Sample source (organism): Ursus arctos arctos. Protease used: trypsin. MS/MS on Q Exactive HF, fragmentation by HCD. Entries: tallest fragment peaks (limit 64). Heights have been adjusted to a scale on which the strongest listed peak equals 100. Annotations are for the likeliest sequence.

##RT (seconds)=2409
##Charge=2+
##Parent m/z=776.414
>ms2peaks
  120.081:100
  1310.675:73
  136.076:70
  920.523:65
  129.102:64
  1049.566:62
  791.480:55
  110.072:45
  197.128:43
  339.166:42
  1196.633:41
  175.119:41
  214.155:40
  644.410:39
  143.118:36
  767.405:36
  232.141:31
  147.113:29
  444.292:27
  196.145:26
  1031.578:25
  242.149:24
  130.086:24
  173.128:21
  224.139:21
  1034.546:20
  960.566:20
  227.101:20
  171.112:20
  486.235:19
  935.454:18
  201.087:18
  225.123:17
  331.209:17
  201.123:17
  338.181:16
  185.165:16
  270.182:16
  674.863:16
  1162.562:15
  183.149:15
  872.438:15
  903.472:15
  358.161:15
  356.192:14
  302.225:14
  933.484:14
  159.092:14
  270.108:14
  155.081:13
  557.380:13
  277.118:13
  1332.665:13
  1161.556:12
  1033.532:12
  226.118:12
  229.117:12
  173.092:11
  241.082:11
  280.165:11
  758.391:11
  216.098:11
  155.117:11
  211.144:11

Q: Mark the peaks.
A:
120.081 Imm-F
173.128 internal SI-CO
175.119 y1
201.123 internal SI
214.155 a2
224.139 b2-H2O
225.123 b2-NH3
232.141 y2
242.149 b2
270.182 internal LVG
277.118 internal FE
331.209 y3
338.181 b3-H2O
339.166 b3-NH3
356.192 b3
444.292 y4
486.235 b4-NH3
557.380 y5
644.410 y6
767.405 precursor-H2O^2+
791.480 y7
920.523 y8
1049.566 y9
1196.633 y10
1310.675 y11

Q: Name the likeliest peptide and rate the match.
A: QLNFEEFSILVGR, 99%